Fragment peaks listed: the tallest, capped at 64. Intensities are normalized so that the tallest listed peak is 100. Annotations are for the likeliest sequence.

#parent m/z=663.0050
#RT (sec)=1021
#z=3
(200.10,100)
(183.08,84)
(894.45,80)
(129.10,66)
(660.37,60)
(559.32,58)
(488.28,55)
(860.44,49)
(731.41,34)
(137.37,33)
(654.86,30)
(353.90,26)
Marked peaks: [(129.10, "y1-H2O"), (183.08, "b2-NH3"), (200.10, "b2"), (488.28, "y6"), (559.32, "y7"), (660.37, "y8"), (731.41, "y9"), (860.44, "y10"), (894.45, "y18^2+")]
Proposed peptide: AQAELEEKEVEATAGGGAVK
Probability correct: 0.90
Mods: none
Molecular formula: C83H139N23O33
Theoretical neutral mass: 1985.9906 Da
Mass error: +1.3 ppm
Intensity explained: 87%
Bond coverage: 6 of 19
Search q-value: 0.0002
Taxon: Eubacterium maltosivorans

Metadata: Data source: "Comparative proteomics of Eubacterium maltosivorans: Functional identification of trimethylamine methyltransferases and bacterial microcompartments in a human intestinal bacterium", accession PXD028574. Sample: Eubacterium maltosivorans. Sample details: material: cells; medium: basal medium with 2.5 g/L peptone and 2.5 g/L yeast extract; time: late exponential phase. Enzyme used for proteolysis: trypsin. MS/MS on Orbitrap Exploris 480, fragmentation by HCD.